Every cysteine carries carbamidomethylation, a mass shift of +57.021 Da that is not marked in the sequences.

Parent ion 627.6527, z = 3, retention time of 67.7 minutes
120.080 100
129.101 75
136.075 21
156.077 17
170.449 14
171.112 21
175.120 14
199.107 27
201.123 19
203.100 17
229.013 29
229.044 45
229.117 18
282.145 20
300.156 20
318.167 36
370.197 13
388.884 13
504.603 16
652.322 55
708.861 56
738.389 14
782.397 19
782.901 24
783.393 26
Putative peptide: KKDEKTDTLEDLFPTT (90%)
Elemental formula: C82H133N19O31; Monoisotopic mass: 1879.9415 Da; Intensity explained: 67%; Cleavages seen: 4 of 15; Organism: Homo sapiens; Neutral mass: 1879.936 Da
Fragment ions:
- imm(F), 120.080
- b2^2+, 129.101
- b12^2+, 708.861
- b11^2+, 652.322
- y3, 318.167
- int. PT, 199.107
- b13^2+ 13C, 782.901
- int. PT-CO, 171.112
- y3-H2O, 300.156
- int. DL-CO, 201.123
- b13^2+, 782.397
- int. DL, 229.117
- y2-H2O, 203.100

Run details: The sample is from Homo sapiens. Proteins were proteolysed with Lys-N. How were the spectra acquired? On Orbitrap Eclipse, using HCD.